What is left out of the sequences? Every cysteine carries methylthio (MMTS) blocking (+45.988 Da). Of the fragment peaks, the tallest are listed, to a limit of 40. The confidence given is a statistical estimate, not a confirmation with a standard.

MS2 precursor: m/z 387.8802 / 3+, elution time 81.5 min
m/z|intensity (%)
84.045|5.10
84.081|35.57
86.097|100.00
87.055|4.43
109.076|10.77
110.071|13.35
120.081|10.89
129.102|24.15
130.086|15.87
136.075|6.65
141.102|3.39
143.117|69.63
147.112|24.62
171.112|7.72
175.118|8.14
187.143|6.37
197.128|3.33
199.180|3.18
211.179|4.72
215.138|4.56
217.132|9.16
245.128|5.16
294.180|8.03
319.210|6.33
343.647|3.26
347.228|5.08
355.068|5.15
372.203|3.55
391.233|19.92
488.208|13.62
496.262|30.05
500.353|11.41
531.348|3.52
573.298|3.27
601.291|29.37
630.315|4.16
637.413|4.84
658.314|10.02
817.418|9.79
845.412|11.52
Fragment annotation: immonium E-H2O = 84.045 | immonium K-NH3 = 84.081 | immonium L/I = 86.097 | immonium F = 120.081 | y1-H2O = 129.102 | y1-NH3 = 130.086 | a2 = 143.117 | y1 = 147.112 | b2 = 171.112 | int. PF-CO = 217.132 | int. PF = 245.128 | y2 = 294.180 | y3 = 391.233 | int. SRDE = 488.208 | y8^2+ = 496.262 | a6 = 630.315 | b6 = 658.314
Peptide call: GISRDELPFK (99%)
Formula: C52H84N14O16
Calculated monoisotopic mass: 1160.6190 Da
Bond coverage: 5 of 9
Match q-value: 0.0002
Protein: Arginine permease CAN1 (CAN1, P04817)
Residues: 482-491
Protein's organism: Saccharomyces cerevisiae
Order taken from the database: G1-I2, S3-E6

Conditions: Sample from Saccharomyces cerevisiae. Sample conditions: material: whole cell lysate, affinity pulldown eluate; medium: YPD; time: mid-exponential phase. Peptides were generated by digestion with trypsin. Instrument = Q Exactive.